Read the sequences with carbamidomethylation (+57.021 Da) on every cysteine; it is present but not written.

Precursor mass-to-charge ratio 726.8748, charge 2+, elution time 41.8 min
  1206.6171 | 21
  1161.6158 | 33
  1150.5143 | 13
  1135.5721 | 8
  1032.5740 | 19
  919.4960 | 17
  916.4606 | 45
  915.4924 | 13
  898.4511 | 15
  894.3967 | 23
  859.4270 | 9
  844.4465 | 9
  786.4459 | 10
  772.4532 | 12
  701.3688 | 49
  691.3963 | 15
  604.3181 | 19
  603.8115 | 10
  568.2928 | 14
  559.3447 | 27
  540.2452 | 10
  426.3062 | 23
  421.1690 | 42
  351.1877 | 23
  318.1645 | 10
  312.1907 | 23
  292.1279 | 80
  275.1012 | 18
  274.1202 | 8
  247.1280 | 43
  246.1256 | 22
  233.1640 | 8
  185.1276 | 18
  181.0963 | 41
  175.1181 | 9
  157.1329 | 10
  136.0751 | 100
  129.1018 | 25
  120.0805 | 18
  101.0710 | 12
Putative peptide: YQELM[Oxidation]NVKLALD, almost certain
Modifications: oxidation on M5
Elemental formula: C64H105N15O21S
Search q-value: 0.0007
Neutral mass: 1451.735 Da
Peptide ends: one end was not made by the enzyme
Fragment assignments:
  1206.6171 | 21 b10
  1161.6158 | 33 y10
  1150.5143 | 13 unassigned
  1135.5721 | 8 b9
  1032.5740 | 19 y9
  919.4960 | 17 y8
  916.4606 | 45 unassigned
  915.4924 | 13 unassigned
  898.4511 | 15 unassigned
  894.3967 | 23 b7
  859.4270 | 9 unassigned
  844.4465 | 9 unassigned
  786.4459 | 10 unassigned
  772.4532 | 12 y7
  701.3688 | 49 unassigned
  691.3963 | 15 unassigned
  604.3181 | 19 unassigned
  603.8115 | 10 b10²⁺
  568.2928 | 14 b9²⁺
  559.3447 | 27 y5
  540.2452 | 10 unassigned
  426.3062 | 23 internal KLAL
  421.1690 | 42 b3
  351.1877 | 23 unassigned
  318.1645 | 10 y3
  312.1907 | 23 unassigned
  292.1279 | 80 b2
  275.1012 | 18 b2-NH3
  274.1202 | 8 b2-H2O
  247.1280 | 43 y2
  246.1256 | 22 unassigned
  233.1640 | 8 unassigned
  185.1276 | 18 internal LA
  181.0963 | 41 unassigned
  175.1181 | 9 unassigned
  157.1329 | 10 internal LA-CO
  136.0751 | 100 imm. Y
  129.1018 | 25 unassigned
  120.0805 | 18 unassigned
  101.0710 | 12 imm. Q

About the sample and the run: Sample species: Homo sapiens. The sample: strain: HEK293T; material: immunoprecipitated Flag-tagged G6PD (gel band); extract: anti-Flag immunoprecipitation, in-gel tryptic digest. For digestion, trypsin was used. MS instrument: Q Exactive | fragmentation: HCD.